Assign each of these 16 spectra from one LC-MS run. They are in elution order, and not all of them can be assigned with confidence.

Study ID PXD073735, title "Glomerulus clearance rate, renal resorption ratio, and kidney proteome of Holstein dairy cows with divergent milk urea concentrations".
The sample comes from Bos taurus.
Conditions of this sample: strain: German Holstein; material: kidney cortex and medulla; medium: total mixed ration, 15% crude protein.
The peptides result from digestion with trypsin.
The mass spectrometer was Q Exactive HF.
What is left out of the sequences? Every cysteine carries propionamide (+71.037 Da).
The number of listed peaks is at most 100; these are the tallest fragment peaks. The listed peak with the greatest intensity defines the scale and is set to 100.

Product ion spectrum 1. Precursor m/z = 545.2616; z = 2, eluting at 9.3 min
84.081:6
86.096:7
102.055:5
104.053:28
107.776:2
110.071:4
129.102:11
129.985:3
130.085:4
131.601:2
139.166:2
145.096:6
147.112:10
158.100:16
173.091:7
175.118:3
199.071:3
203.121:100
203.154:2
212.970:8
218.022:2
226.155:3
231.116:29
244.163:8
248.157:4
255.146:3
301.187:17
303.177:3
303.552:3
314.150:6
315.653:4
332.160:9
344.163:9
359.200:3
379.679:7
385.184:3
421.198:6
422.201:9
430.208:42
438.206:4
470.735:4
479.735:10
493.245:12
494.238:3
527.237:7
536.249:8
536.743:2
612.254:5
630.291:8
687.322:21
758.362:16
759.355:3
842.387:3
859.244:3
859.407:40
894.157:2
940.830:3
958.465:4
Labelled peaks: y1 +K 147.112 | y2 +T 248.157 | y3 +C 422.201 | y4 +A 493.245 | y5 +H 630.291 | y5 2+ 315.653 | y6 +G 687.322 | y6 2+ 344.163 | y7 +A 758.362 | y7 2+ 379.679 | y8 +T 859.407 | y8 2+ 430.208 | y9 +V 958.465 | y9 2+ 479.735 | b2 +MV 231.116 | b3 +T 332.160 | y1-H2O 129.102 | y1-NH3 130.085 | y8-NH3 842.387 | y8-H2O 2+ 421.198 | y9-H2O 2+ 470.735 | b3-H2O 314.150 | b4-H2O 385.184 | a2 203.121 | p-H2O 2+ 536.249 | p-NH3 2+ 536.743 | internal TA-CO 145.096 | internal TA 173.091 | immonium K-NH3 84.081 | immonium M 104.053 | immonium H 110.071
Possible peptides: {"MVTAGHACTK": 0.99}
Monoisotopic mass: 1088.5107 Da
Error: -1.9 ppm
Share of listed intensity explained: 77%

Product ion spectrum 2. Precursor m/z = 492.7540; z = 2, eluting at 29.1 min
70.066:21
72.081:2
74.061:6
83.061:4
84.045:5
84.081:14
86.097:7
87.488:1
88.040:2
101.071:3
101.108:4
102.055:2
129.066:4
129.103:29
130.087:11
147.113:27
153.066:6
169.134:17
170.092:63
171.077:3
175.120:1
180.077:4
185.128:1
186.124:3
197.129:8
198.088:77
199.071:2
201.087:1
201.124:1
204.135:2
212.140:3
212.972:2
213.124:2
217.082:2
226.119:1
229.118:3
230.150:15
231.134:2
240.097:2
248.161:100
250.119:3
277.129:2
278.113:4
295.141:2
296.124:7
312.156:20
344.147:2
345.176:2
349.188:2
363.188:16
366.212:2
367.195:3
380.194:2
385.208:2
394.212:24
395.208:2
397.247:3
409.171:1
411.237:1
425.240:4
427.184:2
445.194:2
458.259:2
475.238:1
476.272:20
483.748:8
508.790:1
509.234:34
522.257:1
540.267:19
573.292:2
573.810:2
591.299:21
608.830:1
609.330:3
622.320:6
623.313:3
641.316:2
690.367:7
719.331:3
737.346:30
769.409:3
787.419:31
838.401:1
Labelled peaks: y1 +K 147.113 | y2 +T 248.161 | y3 +D 363.188 | y4 +I 476.272 | y5 +D 591.299 | y6 +V 690.367 | y7 +P 787.419 | b2 +QS[-18.0106] 198.088 | b3 +P 295.141 | b4 +V 394.212 | b5 +D 509.234 | b6 +I 622.320 | b7 +D 737.346 | b8 +T 838.401 | y1-H2O 129.103 | y1-NH3 130.087 | y2-H2O 230.150 | y2-NH3 231.134 | y3-H2O 345.176 | y4-H2O 458.259 | y5-H2O 573.292 | y7-H2O 769.409 | y7-H2O 2+ 385.208 | b2-H2O 180.077 | b3-H2O 277.129 | b3-NH3 278.113 | b7-H2O 719.331 | a1 101.071 | a2 170.092 | a4 366.212 | p-H2O 2+ 483.748 | internal PV-CO 169.134 | internal PV 197.129 | internal DT-H2O 199.071 | internal DI-CO 201.124 | internal DT 217.082 | internal DI 229.118 | internal PVD 312.156 | internal DID 344.147 | internal PVDI 425.240 | internal DIDT 445.194 | internal PVDID 540.267 | internal PVDIDT 641.316 | immonium P 70.066 | immonium V 72.081 | immonium T 74.061 | immonium Q-NH3 84.045 | immonium K-NH3 84.081 | immonium L/I 86.097 | immonium D 88.040 | immonium K 101.108
Possible peptides: {"QS[-18.0106]PVDIDTK": 0.90}
Monoisotopic mass: 983.4924 Da
Error: +1.1 ppm
Share of listed intensity explained: 90%

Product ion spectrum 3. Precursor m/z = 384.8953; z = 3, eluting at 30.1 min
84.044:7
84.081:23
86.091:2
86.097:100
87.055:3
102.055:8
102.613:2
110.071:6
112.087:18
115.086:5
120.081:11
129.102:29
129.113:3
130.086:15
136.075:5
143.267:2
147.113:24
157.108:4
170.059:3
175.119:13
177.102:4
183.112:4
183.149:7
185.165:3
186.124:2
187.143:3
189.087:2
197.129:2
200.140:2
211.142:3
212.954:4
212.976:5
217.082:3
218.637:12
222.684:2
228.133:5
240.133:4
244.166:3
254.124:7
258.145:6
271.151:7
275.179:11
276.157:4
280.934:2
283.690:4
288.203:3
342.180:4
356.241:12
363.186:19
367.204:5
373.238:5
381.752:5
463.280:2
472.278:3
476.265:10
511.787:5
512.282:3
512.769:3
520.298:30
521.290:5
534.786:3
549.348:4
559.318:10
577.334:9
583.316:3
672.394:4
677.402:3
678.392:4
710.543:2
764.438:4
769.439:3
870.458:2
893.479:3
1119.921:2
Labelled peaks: y1 +K 147.113 | y2 +E 276.157 | y3 +S 363.186 | y4 +L 476.265 | y5 +T[-18.0106] 559.318 | y6 +L 672.394 | y7 +P 769.439 | y8 2+ +R 463.280 | y9 2+ +N 520.298 | b2 +LN 228.133 | b6 677.402 | y1-H2O 129.102 | y1-NH3 130.086 | y2-H2O 258.145 | y5-H2O 2+ 271.151 | y9-NH3 2+ 511.787 | b3-NH3 367.204 | b5-NH3 577.334 | a2 200.140 | a3 356.241 | internal PL-CO 183.149 | internal SE-CO 189.087 | internal LT[-18.0106] 197.129 | internal PL 211.142 | internal SE 217.082 | immonium E-H2O 84.044 | immonium K-NH3 84.081 | immonium L/I 86.097 | immonium N 87.055 | immonium E 102.055 | immonium R-NH3 112.087 | immonium R 129.113
Possible peptides: {"LNRPLT[-18.0106]LSEK": 0.90}
Monoisotopic mass: 1151.6663 Da
Error: -1.9 ppm
Share of listed intensity explained: 68%

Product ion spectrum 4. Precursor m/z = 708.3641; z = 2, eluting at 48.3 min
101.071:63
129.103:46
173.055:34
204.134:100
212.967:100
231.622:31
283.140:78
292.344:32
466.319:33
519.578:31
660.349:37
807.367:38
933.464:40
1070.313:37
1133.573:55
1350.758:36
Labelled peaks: y2 +GK 204.134 | y6 660.349 | y8 +CV 933.464 | y10 +SI 1133.573 | b3 +PGQ 283.140 | y1-H2O 129.103 | immonium Q 101.071
Possible peptides: {"PGQSICVIDEVGK": 0.90}
Monoisotopic mass: 1414.7126 Da
Error: +0.7 ppm
Share of listed intensity explained: 53%

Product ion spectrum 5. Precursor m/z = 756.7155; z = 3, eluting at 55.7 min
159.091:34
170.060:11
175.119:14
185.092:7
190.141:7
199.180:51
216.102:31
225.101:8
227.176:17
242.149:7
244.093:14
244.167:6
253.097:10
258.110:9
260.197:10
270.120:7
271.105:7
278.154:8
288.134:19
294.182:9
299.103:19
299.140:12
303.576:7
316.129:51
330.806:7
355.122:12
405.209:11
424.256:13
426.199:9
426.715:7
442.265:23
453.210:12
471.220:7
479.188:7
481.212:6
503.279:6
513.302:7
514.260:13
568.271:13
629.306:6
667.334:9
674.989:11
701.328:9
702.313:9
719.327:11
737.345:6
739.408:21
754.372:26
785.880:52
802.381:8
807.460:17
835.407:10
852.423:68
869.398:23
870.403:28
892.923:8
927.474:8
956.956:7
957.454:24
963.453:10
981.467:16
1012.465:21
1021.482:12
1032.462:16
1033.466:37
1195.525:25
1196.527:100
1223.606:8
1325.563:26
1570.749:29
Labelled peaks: y2 +FK 294.182 | y7 852.423 | y7 2+ 426.715 | y8 +E 981.467 | y10 +NK 1223.606 | y12 2+ +SY 737.345 | y14 2+ +VP 835.407 | y15 2+ +N[+0.9840] 892.923 | y16 2+ +E 957.454 | y17 2+ +Q 1021.482 | b2 +LL 227.176 | b14 1570.749 | b14 2+ 785.880 | y3-NH3 405.209 | y8-H2O 963.453 | y17-H2O 2+ 1012.465 | a2 199.180
Possible peptides: {"LLQEN[+0.9840]VPSYNKEPGFEQFK": 0.65, "LLQENVPSYNKEPGFEQFK as its M+1 isotope": 0.30}
Either deamidation, or the instrument picked a heavier isotope.

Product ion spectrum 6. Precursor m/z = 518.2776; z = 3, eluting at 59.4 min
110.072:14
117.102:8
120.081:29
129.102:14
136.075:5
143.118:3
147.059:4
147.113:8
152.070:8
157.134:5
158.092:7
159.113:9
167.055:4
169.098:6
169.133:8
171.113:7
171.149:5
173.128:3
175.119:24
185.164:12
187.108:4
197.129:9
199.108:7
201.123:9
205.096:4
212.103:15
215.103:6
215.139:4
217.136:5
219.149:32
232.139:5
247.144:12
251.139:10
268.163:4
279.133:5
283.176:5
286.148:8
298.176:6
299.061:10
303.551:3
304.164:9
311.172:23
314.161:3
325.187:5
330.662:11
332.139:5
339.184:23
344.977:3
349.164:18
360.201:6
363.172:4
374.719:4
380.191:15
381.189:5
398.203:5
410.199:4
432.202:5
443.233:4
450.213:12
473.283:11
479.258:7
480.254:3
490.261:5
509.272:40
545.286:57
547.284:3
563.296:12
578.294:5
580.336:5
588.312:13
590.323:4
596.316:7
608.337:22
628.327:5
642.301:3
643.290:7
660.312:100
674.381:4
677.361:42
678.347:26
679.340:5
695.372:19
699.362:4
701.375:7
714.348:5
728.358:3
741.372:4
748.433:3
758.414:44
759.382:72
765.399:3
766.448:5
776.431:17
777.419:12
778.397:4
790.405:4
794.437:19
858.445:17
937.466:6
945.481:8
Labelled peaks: -
Possible peptides: unassigned

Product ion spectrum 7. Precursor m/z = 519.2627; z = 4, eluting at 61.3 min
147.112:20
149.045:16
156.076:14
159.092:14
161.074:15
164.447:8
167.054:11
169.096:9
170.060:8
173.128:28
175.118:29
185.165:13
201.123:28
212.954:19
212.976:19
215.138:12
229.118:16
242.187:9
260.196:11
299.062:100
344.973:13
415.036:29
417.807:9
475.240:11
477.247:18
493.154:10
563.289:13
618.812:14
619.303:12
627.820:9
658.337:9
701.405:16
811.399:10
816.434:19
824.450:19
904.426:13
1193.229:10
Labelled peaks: y1 +R 175.118 | y3 +YH 475.240 | y5 +LL 701.405 | y6 +D 816.434 | y7 2+ +H 477.247 | y9 2+ +AT 563.289 | b2 +VE 229.118 | y10-NH3 2+ 618.812 | a2 201.123
Possible peptides: {"VEESFNLQATHDLLYHR as its M+2 isotope": 0.85}
Monoisotopic mass: 2071.0123 Da
Share of listed intensity explained: 26%

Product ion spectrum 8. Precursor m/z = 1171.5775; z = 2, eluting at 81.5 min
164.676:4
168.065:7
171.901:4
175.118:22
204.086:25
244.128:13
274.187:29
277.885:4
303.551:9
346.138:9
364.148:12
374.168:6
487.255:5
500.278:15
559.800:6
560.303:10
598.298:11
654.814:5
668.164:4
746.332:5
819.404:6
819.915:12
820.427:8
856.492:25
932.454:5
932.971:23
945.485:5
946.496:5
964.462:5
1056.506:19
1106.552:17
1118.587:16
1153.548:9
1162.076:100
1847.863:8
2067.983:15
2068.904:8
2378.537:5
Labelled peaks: y1 +R 175.118 | y2 +V 274.187 | y4 +PE 500.278 | y7 +SIR 856.492 | y9 +FD 1118.587 | y14 2+ 819.404 | y16 2+ +PE 932.454 | b3 +ESF 364.148 | b3-H2O 346.138 | p-NH3 2+ 1162.076 | internal PEF 374.168 | internal FLPE 487.255
Possible peptides: {"ESFLPEFISGDFDSIRPEVR as its M+2 isotope": 0.90}
Monoisotopic mass: 2339.1434 Da
Share of listed intensity explained: 50%

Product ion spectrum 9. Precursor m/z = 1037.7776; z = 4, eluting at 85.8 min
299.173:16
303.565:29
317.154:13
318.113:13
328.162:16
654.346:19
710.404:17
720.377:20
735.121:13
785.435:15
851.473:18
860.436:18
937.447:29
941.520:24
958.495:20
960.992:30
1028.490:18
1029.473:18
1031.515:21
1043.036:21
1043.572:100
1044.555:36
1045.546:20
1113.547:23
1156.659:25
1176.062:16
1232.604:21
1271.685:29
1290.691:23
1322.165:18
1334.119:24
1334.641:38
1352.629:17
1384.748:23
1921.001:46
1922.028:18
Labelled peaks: y9 1043.572 | y10 +I 1156.659 | y11 +D 1271.685 | y12 +L 1384.748 | y16 1921.001 | y16 2+ 960.992 | y22 2+ 1334.119 | b8 785.435 | b10 +GV 941.520 | b7-H2O 654.346 | internal VNN 328.162
Possible peptides: {"TSLAGLEIGVLVNNVGM[+15.9949]SYEYPEYFLDIPDLDNTIKK as its M+1 isotope": 0.55}

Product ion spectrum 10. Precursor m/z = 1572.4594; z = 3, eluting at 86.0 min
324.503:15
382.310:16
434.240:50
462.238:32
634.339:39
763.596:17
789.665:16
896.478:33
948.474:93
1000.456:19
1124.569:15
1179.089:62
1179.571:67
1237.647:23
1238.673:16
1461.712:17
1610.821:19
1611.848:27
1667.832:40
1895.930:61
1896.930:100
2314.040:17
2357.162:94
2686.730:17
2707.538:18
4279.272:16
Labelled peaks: y7 2+ 462.238 | y19 2+ 1179.089 | b21 2357.162 | b33 2+ 1895.930
Possible peptides: {"VCLYFSGGSWMAALIVMLMVLCPPLAWAREIQ[+0.9840]PHFLEYSK as its M+2 isotope": 0.20, "VHVASENNFPTAAGLASSAAGYACLAYTLARVYGVDSDLSEVARR as its M+1 isotope": 0.05}

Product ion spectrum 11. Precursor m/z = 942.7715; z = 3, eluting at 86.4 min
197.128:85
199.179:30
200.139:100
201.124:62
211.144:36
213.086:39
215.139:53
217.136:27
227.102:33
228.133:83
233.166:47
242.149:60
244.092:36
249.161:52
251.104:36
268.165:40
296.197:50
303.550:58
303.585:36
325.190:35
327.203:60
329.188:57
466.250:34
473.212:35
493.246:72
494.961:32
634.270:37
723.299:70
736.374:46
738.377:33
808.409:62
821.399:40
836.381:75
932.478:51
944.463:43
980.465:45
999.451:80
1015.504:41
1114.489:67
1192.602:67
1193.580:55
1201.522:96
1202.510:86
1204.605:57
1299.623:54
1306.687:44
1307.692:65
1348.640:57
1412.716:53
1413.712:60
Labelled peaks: y5 493.246 | y7 +DD 723.299 | y8 +L 836.381 | y9 +Y 999.451 | y10 +D 1114.489 | y11 +S 1201.522 | b2 +VT 201.124
Possible peptides: {"VTYGSFDYTSLLYLSDYLDDFGGGR as its M+2 isotope": 0.90}
Monoisotopic mass: 2823.2916 Da
Share of listed intensity explained: 20%

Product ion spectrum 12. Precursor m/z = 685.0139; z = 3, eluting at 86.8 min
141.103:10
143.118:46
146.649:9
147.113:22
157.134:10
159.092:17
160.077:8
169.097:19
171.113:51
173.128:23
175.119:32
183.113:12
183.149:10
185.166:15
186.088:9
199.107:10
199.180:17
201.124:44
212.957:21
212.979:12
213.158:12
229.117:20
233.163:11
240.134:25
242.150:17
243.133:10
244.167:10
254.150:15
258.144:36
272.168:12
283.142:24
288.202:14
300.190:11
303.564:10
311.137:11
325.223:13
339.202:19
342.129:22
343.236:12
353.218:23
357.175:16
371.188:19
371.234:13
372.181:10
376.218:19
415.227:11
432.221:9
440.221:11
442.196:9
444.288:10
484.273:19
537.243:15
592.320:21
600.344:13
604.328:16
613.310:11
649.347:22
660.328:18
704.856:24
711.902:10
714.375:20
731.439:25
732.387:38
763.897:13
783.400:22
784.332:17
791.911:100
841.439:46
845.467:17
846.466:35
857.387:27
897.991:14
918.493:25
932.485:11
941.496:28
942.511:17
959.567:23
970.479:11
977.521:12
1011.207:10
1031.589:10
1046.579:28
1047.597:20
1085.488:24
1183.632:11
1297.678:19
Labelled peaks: y1 +K 147.113 | y7 857.387 | y8 +I 970.479 | y9 +D 1085.488 | b2 +IQ 242.150 | b3 +E 371.188 | b4 +I 484.273 | b11 1297.678 | y2-H2O 258.144
Possible peptides: {"IQEIIEQ[+0.9840]LDITTSEYEK": 0.25, "IQEIIEQLDITTSEYEK as its M+1 isotope": 0.25}

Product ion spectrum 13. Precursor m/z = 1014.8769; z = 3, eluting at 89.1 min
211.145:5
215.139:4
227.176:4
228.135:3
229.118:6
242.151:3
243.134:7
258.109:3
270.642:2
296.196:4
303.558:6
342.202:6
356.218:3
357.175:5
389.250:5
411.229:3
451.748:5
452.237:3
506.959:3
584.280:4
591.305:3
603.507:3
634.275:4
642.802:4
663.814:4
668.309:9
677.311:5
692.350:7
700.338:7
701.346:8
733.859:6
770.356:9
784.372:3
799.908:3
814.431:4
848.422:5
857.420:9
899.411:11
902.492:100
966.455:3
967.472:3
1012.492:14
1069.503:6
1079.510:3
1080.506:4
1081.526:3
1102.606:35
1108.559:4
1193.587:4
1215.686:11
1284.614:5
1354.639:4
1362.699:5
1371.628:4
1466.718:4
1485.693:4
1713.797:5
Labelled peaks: y3 +TLR 389.250 | y5 +SD 591.305 | y6 +T 692.350 | y8 +PI 902.492 | y8 2+ 451.748 | y10 +SI 1102.606 | y11 +I 1215.686 | b2 +DI 229.118 | b5 +AHF 584.280 | b6 +W 770.356 | b7 +E 899.411 | b8 +L 1012.492 | b9 +G 1069.503 | b12 +GGT 1284.614 | b12 2+ 642.802 | b13 +S 1371.628 | y25-NH3 2+ 1362.699 | b13-H2O 2+ 677.311 | b14-H2O 1466.718 | b14-H2O 2+ 733.859 | internal IP 211.145 | internal IT 215.139 | internal LL 227.176 | internal LGG 228.135 | internal EL 243.134 | internal LLD 342.202 | internal ELGG 357.175
Possible peptides: {"DIAHFWELGGGTSLLDLISIPITSDTLR as its M+2 isotope": 0.99}
Monoisotopic mass: 3039.5917 Da
Share of listed intensity explained: 69%

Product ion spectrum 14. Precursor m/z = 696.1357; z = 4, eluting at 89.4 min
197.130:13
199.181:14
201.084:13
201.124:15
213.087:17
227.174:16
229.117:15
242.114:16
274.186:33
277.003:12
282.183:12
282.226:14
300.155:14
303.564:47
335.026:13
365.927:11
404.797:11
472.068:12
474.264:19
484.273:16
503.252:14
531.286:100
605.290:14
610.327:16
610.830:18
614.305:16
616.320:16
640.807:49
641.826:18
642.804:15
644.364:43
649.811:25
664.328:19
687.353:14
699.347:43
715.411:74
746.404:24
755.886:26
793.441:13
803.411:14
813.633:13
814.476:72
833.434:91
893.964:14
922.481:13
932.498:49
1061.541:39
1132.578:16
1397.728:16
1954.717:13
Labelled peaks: y2 +VR 274.186 | y4 +AE 474.264 | y5 +G 531.286 | y6 +L 644.364 | y7 +A 715.411 | y8 +V 814.476 | b12 2+ 649.811 | b13 2+ +V 699.347 | b14 2+ +L 755.886 | b11-H2O 2+ 605.290 | b12-H2O 2+ 640.807 | internal LI-CO 199.181 | internal TV 201.124 | internal LI 227.174 | internal VE 229.117 | internal AEV 300.155
Possible peptides: {"IAGCLHMTVETAVLIETLVALGAEVR as its M+1 isotope": 0.90}
Monoisotopic mass: 2779.4976 Da
Share of listed intensity explained: 46%

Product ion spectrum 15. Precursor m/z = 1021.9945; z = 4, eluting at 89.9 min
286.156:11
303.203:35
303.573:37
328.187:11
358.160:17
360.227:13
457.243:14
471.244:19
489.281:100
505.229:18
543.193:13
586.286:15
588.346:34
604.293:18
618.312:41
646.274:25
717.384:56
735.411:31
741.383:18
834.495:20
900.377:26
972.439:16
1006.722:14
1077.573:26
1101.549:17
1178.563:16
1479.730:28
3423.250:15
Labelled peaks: y3 +VGK 303.203 | y4 +W 489.281 | y5 +V 588.346 | y6 +F 735.411 | y7 +V 834.495 | y9 +DQ 1077.573 | y12 +DTW 1479.730 | b3 +FVI 360.227 | b5 +EE 618.312 | b6 +V 717.384 | internal VW 286.156 | internal EEV 358.160 | internal VIEE 471.244
Possible peptides: {"FVIEEVPGELM[+15.9949]QEDLATDDVMLLDTWDQVFVWVGK as its M+2 isotope": 0.35, "FVIEEVPGELMQEDLATDDVM[+15.9949]LLDTWDQVFVWVGK as its M+2 isotope": 0.30, "FVIEEVP[+15.9949]GELMQEDLATDDVMLLDTWDQVFVWVGK as its M+2 isotope": 0.15, "FVIEEVPGELM[+15.9949]Q[+0.9840]EDLATDDVMLLDTWDQVFVWVGK as its M+1 isotope": 0.05}

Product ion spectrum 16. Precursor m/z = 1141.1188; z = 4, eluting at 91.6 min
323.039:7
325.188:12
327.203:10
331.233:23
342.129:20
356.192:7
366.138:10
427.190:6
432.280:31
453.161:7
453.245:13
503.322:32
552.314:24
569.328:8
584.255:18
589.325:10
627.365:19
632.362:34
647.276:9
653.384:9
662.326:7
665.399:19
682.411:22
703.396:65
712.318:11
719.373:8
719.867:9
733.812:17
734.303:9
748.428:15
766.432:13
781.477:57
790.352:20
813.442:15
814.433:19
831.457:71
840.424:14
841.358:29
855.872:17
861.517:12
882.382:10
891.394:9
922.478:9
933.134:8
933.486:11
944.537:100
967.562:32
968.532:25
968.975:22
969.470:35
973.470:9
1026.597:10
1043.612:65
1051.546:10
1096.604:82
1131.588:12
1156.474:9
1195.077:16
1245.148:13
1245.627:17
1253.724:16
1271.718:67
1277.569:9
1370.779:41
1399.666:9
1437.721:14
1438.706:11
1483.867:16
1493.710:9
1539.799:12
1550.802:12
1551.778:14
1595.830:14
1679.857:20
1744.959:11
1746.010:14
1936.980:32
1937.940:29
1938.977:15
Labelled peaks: y3 +ALK 331.233 | y4 +T 432.280 | y5 +A 503.322 | y6 +E 632.362 | y7 +A 703.396 | y8 +Q 831.457 | y9 +L 944.537 | y10 +V 1043.612 | y12 +EV 1271.718 | y13 +V 1370.779 | y14 +L 1483.867 | y16 +FN 1744.959 | b5 569.328 | b6 +L 682.411 | b7 +V 781.477 | b8 +W 967.562 | b9 +E 1096.604 | b12 +PED 1437.721 | b12 2+ 719.373 | b13 +L 1550.802 | b14 +E 1679.857 | b14 2+ 840.424 | b16 +Q[+0.9840]E 1937.940 | b16 2+ 969.470 | b27 2+ 1595.830 | y8-H2O 813.442 | y8-NH3 814.433 | y10-NH3 1026.597 | y12-H2O 1253.724 | y12-H2O 2+ 627.365 | a3 327.203 | internal PVQ 325.188 | internal PED 342.129 | internal VQQ 356.192 | internal PVQQ 453.245 | internal PVQQV 552.314 | internal PEDLE 584.255 | internal PELTLV 653.384 | internal PVQQVI 665.399
Possible peptides: {"KPELTLVWEPEDLEQ[+0.9840]EPVQQVITIFNLVEVVLQAEATALK as its M+1 isotope": 0.40, "KPELTLVWEPEDLEQEPVQQVITIFNLVEVVLQAEATALK as its M+2 isotope": 0.35, "KPELTLVWEPEDLEQEPVQQVITIFN[+0.9840]LVEVVLQAEATALK as its M+1 isotope": 0.05}
Either deamidation, or the instrument picked a heavier isotope.